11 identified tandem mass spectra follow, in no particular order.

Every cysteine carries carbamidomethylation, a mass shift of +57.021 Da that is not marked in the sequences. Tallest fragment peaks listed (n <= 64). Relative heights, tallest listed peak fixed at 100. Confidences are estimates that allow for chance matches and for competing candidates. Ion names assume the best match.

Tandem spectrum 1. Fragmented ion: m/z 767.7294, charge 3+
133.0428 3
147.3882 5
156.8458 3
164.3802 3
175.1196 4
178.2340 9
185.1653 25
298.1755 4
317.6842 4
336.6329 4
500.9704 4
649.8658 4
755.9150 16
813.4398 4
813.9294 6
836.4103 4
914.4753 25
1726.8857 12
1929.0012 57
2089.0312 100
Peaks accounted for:
y1 175.1196
y13 2+ 755.9150
y14 2+ 813.4398
y15 1726.8857
y16 2+ 914.4753
y17 1929.0012
y18 2089.0312
a2 185.1653
imm(C(cam)) 133.0428
Interpretation: VLCTTTDILTSPERLPEEAR 0.90
Modified residues: only the fixed ones | Explained intensity: 83% | Bonds covered: 7 of 19 | Protein match: Carbohydrate-responsive element-binding protein isoform X1 (LOC113504462, A0A7E5WPB5)

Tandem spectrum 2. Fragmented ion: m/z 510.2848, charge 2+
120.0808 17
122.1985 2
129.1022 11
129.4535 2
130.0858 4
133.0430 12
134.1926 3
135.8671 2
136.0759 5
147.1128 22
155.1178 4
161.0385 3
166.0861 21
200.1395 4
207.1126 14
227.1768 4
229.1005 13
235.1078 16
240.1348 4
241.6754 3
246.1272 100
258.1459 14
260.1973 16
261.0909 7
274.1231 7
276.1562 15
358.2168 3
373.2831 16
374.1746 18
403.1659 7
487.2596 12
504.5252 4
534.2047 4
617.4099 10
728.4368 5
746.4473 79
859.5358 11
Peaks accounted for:
y1 147.1128
y2 260.1973
y3 373.2831
y5 617.4099
y6 746.4473
y7 859.5358
b2 274.1231
b3 403.1659
b4 534.2047
y1-H2O 129.1022
y1-NH3 130.0858
y6-H2O 728.4368
a1 133.0430
a2 246.1272
internal IL 227.1768
internal EM 261.0909
internal MIL 358.2168
internal IEM 374.1746
internal IEMI 487.2596
Interpretation: CIEMILLK 0.99
Modified residues: only the fixed ones | Explained intensity: 70% | Bonds covered: 7 of 7 | Protein match: Uncharacterized protein CG16817-like (LOC113496536, A0A7E5VTC4)

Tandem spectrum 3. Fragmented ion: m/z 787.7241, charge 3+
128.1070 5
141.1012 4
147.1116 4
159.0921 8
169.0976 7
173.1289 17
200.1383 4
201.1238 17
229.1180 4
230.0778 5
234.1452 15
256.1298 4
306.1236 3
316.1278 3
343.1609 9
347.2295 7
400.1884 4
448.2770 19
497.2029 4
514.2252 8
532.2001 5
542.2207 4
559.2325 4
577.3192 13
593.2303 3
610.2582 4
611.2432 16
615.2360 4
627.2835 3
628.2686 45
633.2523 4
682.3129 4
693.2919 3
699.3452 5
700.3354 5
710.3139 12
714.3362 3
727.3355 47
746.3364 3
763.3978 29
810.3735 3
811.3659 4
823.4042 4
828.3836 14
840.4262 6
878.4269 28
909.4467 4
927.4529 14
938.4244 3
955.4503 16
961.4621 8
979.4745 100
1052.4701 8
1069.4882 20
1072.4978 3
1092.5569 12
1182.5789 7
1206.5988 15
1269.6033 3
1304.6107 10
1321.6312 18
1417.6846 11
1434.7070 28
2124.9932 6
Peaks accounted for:
y1 147.1116
y2 234.1452
y3 347.2295
y4 448.2770
y5 577.3192
y6 763.3978
y7 878.4269
y8 979.4745
y9 1092.5569
y10 1206.5988
y11 1321.6312
y12 1434.7070
b2 201.1238
b8 714.3362
b9 828.3836
b10 927.4529
b13 1269.6033
y8-H2O 961.4621
y11-NH3 1304.6107
y12-NH3 1417.6846
b9-H2O 810.3735
b9-NH3 811.3659
b10-H2O 909.4467
a2 173.1289
internal PA-CO 141.1012
internal PA 169.0976
internal LD 229.1180
internal DN 230.0778
internal PAS 256.1298
internal WE 316.1278
internal LDN 343.1609
internal PASGSN 514.2252
internal TDWE 532.2001
imm(W) 159.0921
Interpretation: VTPASGSNNVLDNITDWETLSK 0.99
Modified residues: none | Explained intensity: 64% | Bonds covered: 15 of 21 | Protein match: Small ribosomal subunit protein uS9m (LOC113495099, A0A7E5VMG1)

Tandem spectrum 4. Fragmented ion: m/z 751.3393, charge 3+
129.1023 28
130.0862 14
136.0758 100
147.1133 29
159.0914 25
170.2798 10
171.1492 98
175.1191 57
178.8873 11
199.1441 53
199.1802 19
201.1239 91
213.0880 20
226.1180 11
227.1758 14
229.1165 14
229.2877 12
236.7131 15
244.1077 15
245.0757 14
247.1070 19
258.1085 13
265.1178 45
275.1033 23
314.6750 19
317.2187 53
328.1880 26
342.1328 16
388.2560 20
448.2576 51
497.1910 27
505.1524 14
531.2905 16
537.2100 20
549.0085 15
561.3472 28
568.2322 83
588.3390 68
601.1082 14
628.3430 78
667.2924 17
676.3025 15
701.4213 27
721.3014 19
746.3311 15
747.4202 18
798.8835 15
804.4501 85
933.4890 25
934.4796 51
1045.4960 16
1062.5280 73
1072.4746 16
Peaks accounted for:
y1 147.1133
y3 317.2187
y4 448.2576
y5 561.3472
y6 747.4202
y7 804.4501
y8 933.4890
y9 1062.5280
b2 199.1441
b3 328.1880
b6 721.3014
y1-H2O 129.1023
y1-NH3 130.0862
y9-NH3 1045.4960
a2 171.1492
internal VE-CO 201.1239
internal DP 213.0880
internal VE 229.1165
internal GW 244.1077
internal DE 245.0757
internal EQ 258.1085
internal PDE 342.1328
imm(Y) 136.0758
imm(W) 159.0914
Interpretation: VVEYDDPDEQEEGWLMGIK 0.99
Modified residues: none | Explained intensity: 55% | Bonds covered: 11 of 18

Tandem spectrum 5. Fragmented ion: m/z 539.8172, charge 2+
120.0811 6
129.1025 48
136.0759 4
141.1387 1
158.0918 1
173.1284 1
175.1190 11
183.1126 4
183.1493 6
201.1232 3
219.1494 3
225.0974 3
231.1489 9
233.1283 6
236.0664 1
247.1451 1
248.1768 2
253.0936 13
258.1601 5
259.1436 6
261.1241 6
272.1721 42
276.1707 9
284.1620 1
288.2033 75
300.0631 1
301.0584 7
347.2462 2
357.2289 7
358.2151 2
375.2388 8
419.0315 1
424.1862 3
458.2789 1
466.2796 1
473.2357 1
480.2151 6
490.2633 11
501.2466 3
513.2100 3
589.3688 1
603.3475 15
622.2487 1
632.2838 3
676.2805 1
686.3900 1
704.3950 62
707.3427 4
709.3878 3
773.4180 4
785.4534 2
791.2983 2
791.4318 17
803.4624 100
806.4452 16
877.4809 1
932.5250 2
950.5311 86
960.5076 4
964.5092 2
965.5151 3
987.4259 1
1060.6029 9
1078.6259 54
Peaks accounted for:
y1 175.1190
y2 288.2033
y4 490.2633
y5 603.3475
y6 704.3950
y7 803.4624
y8 950.5311
b2 276.1707
b3 375.2388
b5 589.3688
b7 791.4318
y1-NH3 158.0918
y4-NH3 473.2357
y6-H2O 686.3900
y7-H2O 785.4534
y8-H2O 932.5250
b2-H2O 258.1601
b2-NH3 259.1436
b3-H2O 357.2289
b3-NH3 358.2151
b4-H2O 458.2789
b7-H2O 773.4180
a2 248.1768
a3 347.2462
p 1078.6259
internal VT-CO 173.1284
internal VT-H2O 183.1126
internal VT 201.1232
internal FV-CO 219.1494
internal FV 247.1451
imm(F) 120.0811
Interpretation: KFVTISDLR 0.99
Modified residues: none | Explained intensity: 70% | Bonds covered: 7 of 8

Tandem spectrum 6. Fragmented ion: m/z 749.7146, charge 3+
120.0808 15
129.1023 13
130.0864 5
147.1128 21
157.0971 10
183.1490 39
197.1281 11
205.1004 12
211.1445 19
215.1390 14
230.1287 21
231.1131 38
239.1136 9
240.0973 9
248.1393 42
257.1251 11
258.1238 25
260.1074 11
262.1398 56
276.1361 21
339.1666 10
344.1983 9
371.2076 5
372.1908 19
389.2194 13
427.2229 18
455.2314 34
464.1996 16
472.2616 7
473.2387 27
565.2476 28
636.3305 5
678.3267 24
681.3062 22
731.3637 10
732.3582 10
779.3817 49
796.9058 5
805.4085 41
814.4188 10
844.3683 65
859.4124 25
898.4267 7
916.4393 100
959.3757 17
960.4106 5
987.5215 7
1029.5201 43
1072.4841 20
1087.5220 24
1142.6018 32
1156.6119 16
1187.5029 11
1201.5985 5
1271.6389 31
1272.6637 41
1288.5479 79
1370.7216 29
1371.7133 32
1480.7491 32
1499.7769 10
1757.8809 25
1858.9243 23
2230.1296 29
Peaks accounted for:
y1 147.1128
y2 262.1398
y4 464.1996
y5 565.2476
y6 678.3267
y7 779.3817
y8 916.4393
y9 1029.5201
y10 1142.6018
y11 1271.6389
y11 2+ 636.3305
y12 1370.7216
y15 1757.8809
y16 1858.9243
b2 276.1361
b3 389.2194
y1-H2O 129.1023
y1-NH3 130.0864
y8-H2O 898.4267
y13-H2O 1480.7491
y14-NH3 2+ 805.4085
b2-H2O 258.1238
b3-H2O 371.2076
b3-NH3 372.1908
b4-H2O 472.2616
b4-NH3 473.2387
b6-H2O 731.3637
b7-H2O 859.4124
b9-H2O 1087.5220
b10-NH3 1201.5985
a2 248.1393
internal LT-H2O 197.1281
internal LT 215.1390
internal HT 239.1136
internal QQ 257.1251
internal MQ 260.1074
imm(F) 120.0808
y12 iso1 1371.7133
Interpretation: QFLTMQQVELLHTLTSDDK 0.99
Modified residues: none | Explained intensity: 62% | Bonds covered: 14 of 18 | Protein match: Uncharacterized protein LOC113503676 isoform X1 (LOC113503676, A0A7E5WME4)

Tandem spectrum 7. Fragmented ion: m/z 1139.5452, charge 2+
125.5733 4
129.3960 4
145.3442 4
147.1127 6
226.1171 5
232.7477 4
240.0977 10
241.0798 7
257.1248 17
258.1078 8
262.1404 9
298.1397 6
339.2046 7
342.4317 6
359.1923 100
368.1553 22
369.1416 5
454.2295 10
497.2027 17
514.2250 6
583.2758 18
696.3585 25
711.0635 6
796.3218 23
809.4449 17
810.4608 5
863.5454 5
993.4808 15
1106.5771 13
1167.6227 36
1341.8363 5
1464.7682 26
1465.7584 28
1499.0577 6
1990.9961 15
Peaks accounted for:
y1 147.1127
y2 262.1404
y3 359.1923
y10 1167.6227
y13 1464.7682
b2 257.1248
b4 514.2250
b2-NH3 240.0977
b3-NH3 368.1553
b4-NH3 497.2027
b7-H2O 796.3218
internal PQ 226.1171
internal QE 258.1078
internal PEA 298.1397
internal PQL 339.2046
internal PQLD 454.2295
internal PQLDE 583.2758
internal PQLDEL 696.3585
Interpretation: QQQEQGDPEAPQLDELIPDK 0.90
Modified residues: none | Explained intensity: 70% | Bonds covered: 7 of 19

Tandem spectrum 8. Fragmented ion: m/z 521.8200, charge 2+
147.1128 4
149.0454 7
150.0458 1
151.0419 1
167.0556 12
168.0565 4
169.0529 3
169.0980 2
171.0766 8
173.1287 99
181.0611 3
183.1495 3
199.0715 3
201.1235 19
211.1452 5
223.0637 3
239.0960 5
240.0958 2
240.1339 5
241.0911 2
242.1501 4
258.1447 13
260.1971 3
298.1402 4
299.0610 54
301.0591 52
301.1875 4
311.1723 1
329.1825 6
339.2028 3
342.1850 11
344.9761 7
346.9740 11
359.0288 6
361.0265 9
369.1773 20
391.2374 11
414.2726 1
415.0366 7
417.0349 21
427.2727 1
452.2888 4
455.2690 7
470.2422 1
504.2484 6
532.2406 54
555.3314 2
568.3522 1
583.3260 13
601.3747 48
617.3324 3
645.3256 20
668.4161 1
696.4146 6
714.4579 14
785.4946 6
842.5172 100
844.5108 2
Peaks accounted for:
y1 147.1128
y2 260.1971
y3 391.2374
y5 601.3747
y5 2+ 301.1875
y6 714.4579
y7 785.4946
y8 842.5172
b2 201.1235
b3 258.1447
b4 329.1825
b3-H2O 240.1339
b4-H2O 311.1723
a2 173.1287
internal LP-CO 183.1495
internal LP 211.1452
internal LGA 242.1501
internal GALP 339.2028
internal PIM 342.1850
internal LPIM 455.2690
Interpretation: SLGALPIMIK 0.99
Modified residues: none | Explained intensity: 50% | Bonds covered: 7 of 9 | Protein match: DNA-directed RNA polymerase subunit beta (LOC113494851, A0A7E5VLE3)

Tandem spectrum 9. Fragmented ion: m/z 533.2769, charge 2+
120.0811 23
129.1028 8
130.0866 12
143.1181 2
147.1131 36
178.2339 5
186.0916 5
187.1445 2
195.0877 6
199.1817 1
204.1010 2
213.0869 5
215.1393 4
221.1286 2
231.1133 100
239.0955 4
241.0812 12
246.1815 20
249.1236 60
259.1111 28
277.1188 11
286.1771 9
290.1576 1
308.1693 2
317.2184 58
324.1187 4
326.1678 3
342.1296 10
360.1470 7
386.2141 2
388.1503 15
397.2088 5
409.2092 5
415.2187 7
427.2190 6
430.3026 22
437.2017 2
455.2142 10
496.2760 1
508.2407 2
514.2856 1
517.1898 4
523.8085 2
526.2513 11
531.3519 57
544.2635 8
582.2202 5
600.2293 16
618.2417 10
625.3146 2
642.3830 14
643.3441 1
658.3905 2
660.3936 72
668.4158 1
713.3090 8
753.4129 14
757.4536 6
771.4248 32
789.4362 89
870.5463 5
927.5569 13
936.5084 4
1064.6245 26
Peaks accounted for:
y1 147.1131
y2 246.1815
y3 317.2184
y4 430.3026
y5 531.3519
y6 660.3936
y7 789.4362
y8 936.5084
b2 277.1188
y1-H2O 129.1028
y1-NH3 130.0866
y6-H2O 642.3830
y7-H2O 771.4248
y7-H2O 2+ 386.2141
b2-H2O 259.1111
b3-H2O 388.1503
b4-H2O 517.1898
b5-H2O 618.2417
a2 249.1236
internal TI-CO 187.1445
internal TI 215.1393
internal TIA 286.1771
internal ETIA 415.2187
imm(F) 120.0811
Interpretation: EFEETIAVK 0.99
Modified residues: none | Explained intensity: 65% | Bonds covered: 8 of 8

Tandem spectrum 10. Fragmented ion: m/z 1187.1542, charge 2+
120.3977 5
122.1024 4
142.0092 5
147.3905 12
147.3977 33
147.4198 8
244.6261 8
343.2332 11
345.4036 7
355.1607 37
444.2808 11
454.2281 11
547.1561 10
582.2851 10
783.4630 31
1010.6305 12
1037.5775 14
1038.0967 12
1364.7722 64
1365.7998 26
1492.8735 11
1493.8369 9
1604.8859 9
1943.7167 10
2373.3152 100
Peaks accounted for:
y3 343.2332
y4 444.2808
y7 783.4630
y9 1010.6305
y13 1364.7722
y14 1492.8735
y19 2+ 1037.5775
internal PEQ 355.1607
internal PEQV 454.2281
internal PEQVQ 582.2851
Interpretation: DIAPEQVQKPAADVKPIETPVK 0.90
Modified residues: none | Explained intensity: 45% | Bonds covered: 7 of 21 | Protein match: Translation initiation factor eIF2B subunit delta (LOC113496780, A0A7E5VUG7)

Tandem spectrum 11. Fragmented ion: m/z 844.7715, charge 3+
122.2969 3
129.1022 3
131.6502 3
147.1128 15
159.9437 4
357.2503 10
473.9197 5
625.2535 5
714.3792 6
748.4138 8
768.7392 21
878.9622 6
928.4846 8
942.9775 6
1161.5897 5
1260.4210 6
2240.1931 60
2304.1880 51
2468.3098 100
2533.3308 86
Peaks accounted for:
y1 147.1128
y3 357.2503
y20 2304.1880
y20 3+ 768.7392
b12 2+ 714.3792
b15 2+ 878.9622
y1-H2O 129.1022
y20-CH4SO 2240.1931
Interpretation: IDLRDDRETLSLLSEQGM(+15.99)SPLK 0.90
Modified residues: oxidation on M18 | Explained intensity: 42% | Bonds covered: 5 of 21 | Protein match: Ras-related C3 botulinum toxin substrate 1 (LOC118269867, A0A2H1VTX6)

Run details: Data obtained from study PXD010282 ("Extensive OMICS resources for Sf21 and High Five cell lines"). Species listed for the study: Spodoptera frugiperda and Trichoplusia ni. For digestion, trypsin was used. Processing: isotope clusters collapsed and converted to charge 1; other peaks left as measured.